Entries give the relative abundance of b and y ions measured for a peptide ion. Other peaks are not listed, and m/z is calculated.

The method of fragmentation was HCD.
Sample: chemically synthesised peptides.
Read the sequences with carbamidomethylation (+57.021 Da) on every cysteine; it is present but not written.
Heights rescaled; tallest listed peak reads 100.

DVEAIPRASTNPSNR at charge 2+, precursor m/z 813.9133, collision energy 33
1) (175.119;19) (y1)
2) (215.103;16) (b2)
3) (289.162;2) (y2)
4) (344.145;28) (b3)
5) (415.182;45) (b4)
6) (473.247;10) (y4)
7) (528.266;4) (b5)
8) (550.284;24) (y10²⁺)
9) (587.290;3) (y5)
10) (606.826;7) (y11²⁺)
11) (642.344;52) (y12²⁺)
12) (706.866;3) (y13²⁺)
13) (756.400;100) (y14²⁺)
14) (775.369;5) (y7)
15) (846.406;9) (y8)
16) (1040.537;5) (b10)
17) (1099.560;3) (y10)
18) (1154.580;18) (b11)
19) (1338.665;4) (b13)
20) (1452.708;9) (b14)

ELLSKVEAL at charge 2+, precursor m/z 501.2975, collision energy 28
1) (132.102;58) (y1)
2) (203.139;38) (y2)
3) (243.134;39) (b2)
4) (332.182;3) (y3)
5) (356.218;3) (b3)
6) (380.234;14) (y7²⁺)
7) (431.250;4) (y4)
8) (559.345;22) (y5)
9) (571.345;1) (b5)
10) (646.377;100) (y6)
11) (670.413;4) (b6)
12) (759.461;79) (y7)
13) (799.456;8) (b7)
14) (870.493;8) (b8)
15) (872.545;2) (y8)

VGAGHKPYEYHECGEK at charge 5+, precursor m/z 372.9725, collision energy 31
1) (147.113;100) (y1)
2) (157.097;11) (b2)
3) (167.092;73) (y3²⁺)
4) (247.107;10) (y4²⁺)
5) (276.155;7) (y2)
6) (333.177;40) (y3)
7) (380.158;38) (y6²⁺)
8) (461.690;20) (y7²⁺)
9) (470.238;6) (b9²⁺)
10) (493.208;65) (y4)
11) (545.240;30) (y13³⁺)
12) (607.743;22) (y9²⁺)
13) (622.250;61) (y5)
14) (656.269;56) (y10²⁺)
15) (720.317;16) (y11²⁺)
16) (759.309;40) (y6)
17) (922.372;27) (y7)
18) (1051.415;29) (y8)
19) (1214.478;19) (y9)
20) (1311.531;6) (y10)

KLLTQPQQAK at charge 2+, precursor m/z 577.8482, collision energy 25
1) (147.113;25) (y1)
2) (218.150;26) (y2)
3) (242.186;44) (b2)
4) (346.208;14) (y3)
5) (355.270;42) (b3)
6) (400.717;2) (y7²⁺)
7) (405.248;4) (b7²⁺)
8) (456.318;16) (b4)
9) (457.259;7) (y8²⁺)
10) (469.277;11) (b8²⁺)
11) (474.267;4) (y4)
12) (504.795;14) (b9²⁺)
13) (513.801;11) (y9²⁺)
14) (571.320;100) (y5)
15) (584.377;37) (b5)
16) (699.378;18) (y6)
17) (800.426;56) (y7)
18) (809.488;7) (b7)
19) (913.510;82) (y8)
20) (937.547;11) (b8)
21) (1008.584;14) (b9)
22) (1026.594;53) (y9)

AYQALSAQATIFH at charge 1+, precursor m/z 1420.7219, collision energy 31
1) (156.077;64) (y1)
2) (235.108;8) (b2)
3) (303.145;80) (y2)
4) (363.166;73) (b3)
5) (416.229;27) (y3)
6) (434.203;100) (b4)
7) (517.277;46) (y4)
8) (547.287;68) (b5)
9) (588.314;57) (y5)
10) (634.320;54) (b6)
11) (705.357;36) (b7)
12) (716.373;31) (y6)
13) (787.410;36) (y7)
14) (833.415;36) (b8)
15) (874.442;47) (y8)
16) (904.452;58) (b9)
17) (1005.500;24) (b10)
18) (1058.563;13) (y10)
19) (1118.584;9) (b11)
20) (1265.652;9) (b12)

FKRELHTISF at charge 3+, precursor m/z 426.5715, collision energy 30
1) (166.086;100) (y1)
2) (253.118;28) (y2)
3) (406.232;24) (b6²⁺)
4) (456.756;39) (b7²⁺)
5) (513.298;22) (b8²⁺)
6) (556.814;26) (b9²⁺)
7) (811.457;4) (b6)

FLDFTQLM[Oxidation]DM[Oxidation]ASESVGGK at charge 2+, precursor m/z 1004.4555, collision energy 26
1) (147.113;7) (y1)
2) (204.134;13) (y2)
3) (261.156;100) (y3)
4) (360.224;16) (y4)
5) (376.187;43) (b3)
6) (447.256;34) (y5)
7) (523.255;12) (b4)
8) (576.299;14) (y6)
9) (624.303;18) (b5)
10) (628.779;2) (y12²⁺)
11) (663.331;27) (y7)
12) (692.808;7) (y13²⁺)
13) (734.368;31) (y8)
14) (743.332;19) (y14²⁺)
15) (752.361;24) (b6)
16) (816.866;26) (y15²⁺)
17) (865.445;25) (b7)
18) (874.379;20) (y16²⁺)
19) (881.403;16) (y9)
20) (930.921;5) (y17²⁺)
21) (996.430;52) (y10)
22) (1012.481;12) (b8)
23) (1143.466;61) (y11)
24) (1256.550;59) (y12)
25) (1274.543;5) (b10)
26) (1345.580;7) (b11)
27) (1384.608;31) (y13)
28) (1432.612;2) (b12)
29) (1485.656;22) (y14)
30) (1632.724;6) (y15)
31) (1747.751;5) (y16)

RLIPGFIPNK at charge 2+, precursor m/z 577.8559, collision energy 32
1) (147.113;13) (y1)
2) (261.156;14) (y2)
3) (358.208;100) (y3)
4) (383.277;10) (b3)
5) (471.293;4) (y4)
6) (537.351;6) (b5)
7) (684.419;39) (b6)
8) (772.435;6) (y7)
9) (797.503;91) (b7)
10) (1008.599;8) (b9)

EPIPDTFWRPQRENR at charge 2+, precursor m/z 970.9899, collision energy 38
1) (175.119;100) (y1)
2) (227.103;56) (b2)
3) (289.162;59) (y2)
4) (340.187;9) (b3)
5) (418.204;33) (y3)
6) (574.306;9) (y4)
7) (695.360;83) (y10²⁺)
8) (762.391;17) (b12²⁺)
9) (799.417;26) (y6)
10) (801.400;13) (y12²⁺)
11) (826.913;24) (b13²⁺)
12) (883.934;83) (b14²⁺)
13) (906.469;39) (y14²⁺)
14) (1142.563;15) (b9)

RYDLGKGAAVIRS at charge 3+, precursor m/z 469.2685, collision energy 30
1) (262.151;3) (y2)
2) (273.174;2) (y5²⁺)
3) (320.172;2) (b2)
4) (367.203;5) (b6²⁺)
5) (375.235;16) (y3)
6) (395.714;14) (b7²⁺)
7) (401.251;15) (y8²⁺)
8) (429.761;7) (y9²⁺)
9) (431.233;16) (b8²⁺)
10) (435.199;63) (b3)
11) (466.751;7) (b9²⁺)
12) (474.303;26) (y4)
13) (486.303;32) (y10²⁺)
14) (516.285;4) (b10²⁺)
15) (545.341;51) (y5)
16) (548.283;22) (b4)
17) (605.304;69) (b5)
18) (616.378;22) (y6)
19) (673.399;100) (y7)
20) (733.399;17) (b6)
21) (790.421;3) (b7)

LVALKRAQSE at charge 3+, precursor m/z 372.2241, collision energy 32
1) (148.060;37) (y1)
2) (213.160;13) (b2)
3) (235.092;28) (y2)
4) (359.696;18) (y6²⁺)
5) (416.238;30) (y7²⁺)
6) (451.756;74) (y8²⁺)
7) (484.306;7) (b9²⁺)
8) (501.291;20) (y9²⁺)
9) (590.289;30) (y5)
10) (718.384;100) (y6)
11) (831.468;54) (y7)
12) (902.505;24) (y8)